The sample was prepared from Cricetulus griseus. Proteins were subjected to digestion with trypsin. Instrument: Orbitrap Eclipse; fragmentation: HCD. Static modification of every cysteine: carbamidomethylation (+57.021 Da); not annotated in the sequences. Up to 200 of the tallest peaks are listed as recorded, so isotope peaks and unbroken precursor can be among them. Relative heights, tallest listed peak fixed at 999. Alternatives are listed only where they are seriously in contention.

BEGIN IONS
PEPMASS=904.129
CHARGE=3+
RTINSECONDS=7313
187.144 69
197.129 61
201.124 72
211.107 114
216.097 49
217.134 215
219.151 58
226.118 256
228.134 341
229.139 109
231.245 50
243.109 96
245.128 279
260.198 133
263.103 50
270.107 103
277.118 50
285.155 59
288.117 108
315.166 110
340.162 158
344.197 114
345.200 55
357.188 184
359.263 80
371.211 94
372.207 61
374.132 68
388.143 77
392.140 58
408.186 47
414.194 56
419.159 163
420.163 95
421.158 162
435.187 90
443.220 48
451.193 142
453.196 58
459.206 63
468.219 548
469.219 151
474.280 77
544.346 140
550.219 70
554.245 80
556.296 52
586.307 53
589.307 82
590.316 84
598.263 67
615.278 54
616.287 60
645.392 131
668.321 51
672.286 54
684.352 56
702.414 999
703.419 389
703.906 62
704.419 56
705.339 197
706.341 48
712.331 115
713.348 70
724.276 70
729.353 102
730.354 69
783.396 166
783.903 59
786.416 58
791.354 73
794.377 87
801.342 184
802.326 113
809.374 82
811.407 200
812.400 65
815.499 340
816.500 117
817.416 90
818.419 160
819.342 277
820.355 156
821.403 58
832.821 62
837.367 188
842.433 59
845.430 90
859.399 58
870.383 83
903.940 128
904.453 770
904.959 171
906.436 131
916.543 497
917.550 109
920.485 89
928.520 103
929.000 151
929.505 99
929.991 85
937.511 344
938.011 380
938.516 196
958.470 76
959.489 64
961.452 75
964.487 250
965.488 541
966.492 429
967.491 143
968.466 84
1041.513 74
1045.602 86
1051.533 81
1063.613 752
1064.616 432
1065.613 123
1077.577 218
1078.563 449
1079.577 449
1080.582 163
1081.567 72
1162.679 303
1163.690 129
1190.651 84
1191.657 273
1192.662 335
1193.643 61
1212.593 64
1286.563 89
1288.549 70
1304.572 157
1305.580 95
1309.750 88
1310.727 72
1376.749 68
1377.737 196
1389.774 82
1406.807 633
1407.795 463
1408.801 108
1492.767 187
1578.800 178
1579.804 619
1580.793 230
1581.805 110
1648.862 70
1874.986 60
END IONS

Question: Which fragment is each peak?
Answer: y2 +IK at 260.198, y3 +V at 359.263, y5 +GQ at 544.346, y6 +T at 645.392, y7 +G at 702.414, y8 +L at 815.499, y9 +T at 916.543, y10 +F at 1063.613, y11 +V at 1162.679, y12 +F at 1309.750, y13 +P at 1406.807, y13(2+) at 703.906, y17(2+) at 937.511, b3 +GTE at 288.117, b4 +F at 435.187, b5 +D at 550.219, b7 +SS at 724.276, b8 +L at 837.367, b12 at 1304.572, y10-H2O at 1045.602, y13-NH3 at 1389.774, y17-NH3(2+) at 929.000, b3-H2O at 270.107, b8-H2O at 819.342, b12-H2O at 1286.563, internal GTG at 216.097, internal GQV at 285.155, internal PQN at 340.162, internal PFV at 344.197, internal PQNQ at 468.219, internal PFV 13C at 345.200, internal PQNQ 13C at 469.219, y7 13C at 703.419, y7 13C2 at 704.419, y8 13C at 816.500, y9 13C at 917.550, y17-NH3(2+) 13C at 929.505, y17(2+) 13C at 938.011, y17(2+) 13C2 at 938.516, y10 13C at 1064.616, y10 13C2 at 1065.613, y11 13C at 1163.690, b12 13C at 1305.580

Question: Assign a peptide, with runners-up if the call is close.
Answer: GTEFDSSLPQNQPFVFTLGTGQVIK (confident, 99%)

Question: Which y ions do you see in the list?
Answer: y2, y3, y5, y6, y7, y8, y9, y10, y11, y12, y13 and y17.

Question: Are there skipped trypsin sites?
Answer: Missed sites: 0.

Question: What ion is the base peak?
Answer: The peak at m/z 702.414 is y7: the last 7 residues (GTGQVIK), charge 1+.